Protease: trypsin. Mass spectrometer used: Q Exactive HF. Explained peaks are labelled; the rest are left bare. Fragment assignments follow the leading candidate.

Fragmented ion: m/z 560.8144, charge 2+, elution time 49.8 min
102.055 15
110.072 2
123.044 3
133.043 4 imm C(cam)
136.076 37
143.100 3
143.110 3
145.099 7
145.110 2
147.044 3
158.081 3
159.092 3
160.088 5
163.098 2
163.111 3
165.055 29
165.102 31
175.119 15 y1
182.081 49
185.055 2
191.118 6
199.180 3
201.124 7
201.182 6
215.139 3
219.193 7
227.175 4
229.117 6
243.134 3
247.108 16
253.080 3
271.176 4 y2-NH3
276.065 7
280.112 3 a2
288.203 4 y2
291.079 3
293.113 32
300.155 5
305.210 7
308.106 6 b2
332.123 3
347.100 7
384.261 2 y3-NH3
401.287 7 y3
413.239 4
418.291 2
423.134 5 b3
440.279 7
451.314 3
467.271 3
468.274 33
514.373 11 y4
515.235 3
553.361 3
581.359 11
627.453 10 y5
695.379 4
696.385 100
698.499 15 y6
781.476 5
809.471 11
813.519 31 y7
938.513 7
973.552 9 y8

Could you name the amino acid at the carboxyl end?
Arginine, written R.

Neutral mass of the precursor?
Result 1119.614 Da; calc: (m/z − 1.00728) × 2.

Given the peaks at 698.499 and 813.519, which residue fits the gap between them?
A difference of 115.020 is observed; it matches aspartate (D), residue mass 115.027.

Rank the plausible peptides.
  FC(+57.02)DALILIR 99%

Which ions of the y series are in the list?
y1, y2, y3, y4, y5, y6, y7 and y8.